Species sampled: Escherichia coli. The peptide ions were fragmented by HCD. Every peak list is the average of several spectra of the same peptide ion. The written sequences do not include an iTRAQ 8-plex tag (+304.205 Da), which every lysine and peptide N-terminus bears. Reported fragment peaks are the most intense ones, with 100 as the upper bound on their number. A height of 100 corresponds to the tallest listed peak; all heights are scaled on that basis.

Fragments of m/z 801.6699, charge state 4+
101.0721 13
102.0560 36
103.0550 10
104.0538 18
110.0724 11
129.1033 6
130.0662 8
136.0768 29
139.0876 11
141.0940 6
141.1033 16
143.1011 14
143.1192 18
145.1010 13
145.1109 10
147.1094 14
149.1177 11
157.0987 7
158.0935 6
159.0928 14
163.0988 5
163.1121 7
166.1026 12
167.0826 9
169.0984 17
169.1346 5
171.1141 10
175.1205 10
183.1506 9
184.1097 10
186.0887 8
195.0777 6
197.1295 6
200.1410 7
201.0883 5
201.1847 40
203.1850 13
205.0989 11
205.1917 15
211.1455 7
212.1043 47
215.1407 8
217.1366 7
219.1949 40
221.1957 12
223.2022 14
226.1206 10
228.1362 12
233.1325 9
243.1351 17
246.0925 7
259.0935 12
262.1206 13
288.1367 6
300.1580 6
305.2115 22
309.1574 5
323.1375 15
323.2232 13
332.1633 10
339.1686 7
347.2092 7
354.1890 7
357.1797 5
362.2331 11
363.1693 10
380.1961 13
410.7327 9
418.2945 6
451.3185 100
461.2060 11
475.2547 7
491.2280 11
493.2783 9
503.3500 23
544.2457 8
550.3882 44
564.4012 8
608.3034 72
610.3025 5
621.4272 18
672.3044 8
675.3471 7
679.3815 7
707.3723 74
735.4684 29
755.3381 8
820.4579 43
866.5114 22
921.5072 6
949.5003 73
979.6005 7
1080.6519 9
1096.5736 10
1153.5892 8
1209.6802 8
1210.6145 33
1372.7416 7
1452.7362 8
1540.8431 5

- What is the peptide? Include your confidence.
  {"GMDVLEFGGIEPNPAYETLMNAVK": "99%"}

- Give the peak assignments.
  * 102.0560 = immonium E
* 104.0538 = immonium M
* 136.0768 = immonium Y
* 141.1033 = internal PA-CO
* 143.1192 = internal GI-CO
* 158.0935 = internal NA-CO
* 169.0984 = internal PA
* 171.1141 = internal GI
* 184.1097 = internal PN-CO
* 186.0887 = internal NA
* 197.1295 = internal TL-H2O
* 205.0989 = internal FG
* 212.1043 = internal PN
* 215.1407 = internal TL
* 228.1362 = internal GGI
* 243.1351 = internal LE
* 246.0925 = internal MN
* 262.1206 = internal FGG
* 300.1580 = internal GIE
* 305.2115 = cleaved tag
* 309.1574 = internal PNP
* 332.1633 = internal PAY
* 357.1797 = internal GGIE
* 362.2331 = b1
* 380.1961 = internal PNPA
* 451.3185 = y1
* 461.2060 = internal PAYE
* 493.2783 = b2
* 550.3882 = y2
* 608.3034 = b3
* 621.4272 = y3
* 672.3044 = internal PNPAYE
* 675.3471 = internal PAYETL
* 679.3815 = a4
* 707.3723 = b4
* 735.4684 = y4
* 820.4579 = b5
* 866.5114 = y5
* 921.5072 = a6
* 949.5003 = b6
* 979.6005 = y6
* 1080.6519 = y7
* 1096.5736 = b7
* 1153.5892 = b8
* 1209.6802 = y8
* 1210.6145 = b9
* 1372.7416 = y9
* 1452.7362 = b11
* 1540.8431 = y11

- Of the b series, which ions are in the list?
  b1, b2, b3, b4, b5, b6, b7, b8, b9 and b11.